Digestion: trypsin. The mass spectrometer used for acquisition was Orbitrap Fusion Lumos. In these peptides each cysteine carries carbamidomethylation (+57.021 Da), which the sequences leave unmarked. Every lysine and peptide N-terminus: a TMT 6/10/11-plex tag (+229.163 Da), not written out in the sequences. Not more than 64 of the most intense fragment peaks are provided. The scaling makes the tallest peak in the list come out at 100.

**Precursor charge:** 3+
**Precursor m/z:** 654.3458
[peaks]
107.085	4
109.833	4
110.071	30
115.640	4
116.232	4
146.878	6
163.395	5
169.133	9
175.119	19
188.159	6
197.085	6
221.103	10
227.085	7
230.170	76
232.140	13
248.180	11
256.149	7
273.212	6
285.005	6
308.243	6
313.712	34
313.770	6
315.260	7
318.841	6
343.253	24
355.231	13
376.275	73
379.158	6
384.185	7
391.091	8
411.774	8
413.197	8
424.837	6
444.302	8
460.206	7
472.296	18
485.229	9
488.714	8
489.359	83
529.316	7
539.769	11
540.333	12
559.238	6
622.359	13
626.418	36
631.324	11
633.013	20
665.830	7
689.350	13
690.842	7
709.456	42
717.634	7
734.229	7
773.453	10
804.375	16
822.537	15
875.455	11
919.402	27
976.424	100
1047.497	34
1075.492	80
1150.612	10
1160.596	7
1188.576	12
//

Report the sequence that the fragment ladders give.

Precursor m/z = 654.3458, charge = 3+, neutral mass = 1960.016 Da.

From the C-terminus, the y series, with water plus one proton (19.018) as its origin:
y1 376.275: +357.257 = K(+229.16)
y2 489.359: +113.084 = L/I
y3 626.418: +137.059 = H
y4 773.453: +147.035 = M(+15.99)
Beyond the last y ion, up to the whole peptide (MH+): 1187.57 = a gap of unknown composition

b ions read from the N-terminal end; the starting point is a proton (1.007):
b1 343.253: +342.246 = L/I with the terminal +229.16
b2 472.296: +129.043 = E
b3 529.316: +57.020 = G
b4 689.350: +160.034 = C(+57.02)
b5 804.375: +115.025 = D
b6 919.402: +115.027 = D
b7 976.424: +57.022 = G
b8 1075.492: +99.068 = V
b9 1188.576: +113.084 = L/I

Peptide match IEGCDDGVIM[+15.9949]HLK; calc. mass 1960.016 Da. The ladders do not distinguish L from I.

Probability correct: 0.99
Peak labels:
| m/z | ion |
|---|---|
| 110.071 | immonium H |
| 230.170 | tag ion |
| 313.712 | y3 2+ |
| 315.260 | a1 |
| 343.253 | b1 |
| 376.275 | y1 |
| 391.091 | int. CDD |
| 444.302 | a2 |
| 472.296 | b2 |
| 489.359 | y2 |
| 529.316 | b3 |
| 626.418 | y3 |
| 633.013 | parent-CH4SO 3+ |
| 689.350 | b4 |
| 709.456 | y4-CH4SO |
| 773.453 | y4 |
| 804.375 | b5 |
| 822.537 | y5-CH4SO |
| 919.402 | b6 |
| 976.424 | b7 |
| 1047.497 | a8 |
| 1075.492 | b8 |
| 1188.576 | b9 |